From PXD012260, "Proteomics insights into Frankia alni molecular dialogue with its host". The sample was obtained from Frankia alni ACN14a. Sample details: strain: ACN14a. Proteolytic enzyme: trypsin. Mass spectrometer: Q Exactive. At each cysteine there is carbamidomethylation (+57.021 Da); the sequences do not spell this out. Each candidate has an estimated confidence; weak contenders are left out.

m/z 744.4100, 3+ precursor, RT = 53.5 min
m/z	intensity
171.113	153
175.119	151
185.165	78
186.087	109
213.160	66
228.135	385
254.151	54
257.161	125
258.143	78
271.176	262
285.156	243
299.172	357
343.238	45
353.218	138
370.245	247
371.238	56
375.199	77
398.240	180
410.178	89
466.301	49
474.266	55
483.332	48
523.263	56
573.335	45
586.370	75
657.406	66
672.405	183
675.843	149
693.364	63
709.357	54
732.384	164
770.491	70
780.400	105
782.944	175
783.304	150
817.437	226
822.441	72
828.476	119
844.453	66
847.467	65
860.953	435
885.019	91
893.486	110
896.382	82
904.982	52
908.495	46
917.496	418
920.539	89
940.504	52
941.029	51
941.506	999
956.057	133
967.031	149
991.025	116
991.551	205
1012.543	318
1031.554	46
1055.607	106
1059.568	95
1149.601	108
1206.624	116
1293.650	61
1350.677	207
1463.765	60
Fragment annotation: 941.506: y9+, 860.953: y18++, 917.496: y19++, 228.135: b3+, 299.172: b4+, 1012.543: y10+, 271.176: a4+, 370.245: a5+, 285.156: GGAV internal, 817.437: y17++, 1350.677: y14+, 672.405: y6+, 398.240: b5+, 732.384: y15++, 171.113: b2+, 175.119: y1+, 967.031: y20++, 675.843: y14++, 1206.624: y12+, 186.087: GGA internal, 1149.601: y11+, 1059.568: y23++, 185.165: VL-CO internal, 258.143: LSG internal, 375.199: y3+, 213.160: VL internal, 844.453: y8+, 1293.650: y13+, 1463.765: y15+, 474.266: y4+, 908.495: y19-H2O++, 573.335: y5+
Ranking:
#1 LGGAVLSGLLGSGHAPGDVVVAER - confident
Mods: none | Molecular formula: C97H163N29O31 | Theoretical neutral mass: 2230.2070 Da | Backbone bonds with an ion: 20 of 23 | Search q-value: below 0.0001 | Neutral mass: 2230.208 Da | Residues the ladder does not order: G8-L9, G17-D18, A22-E23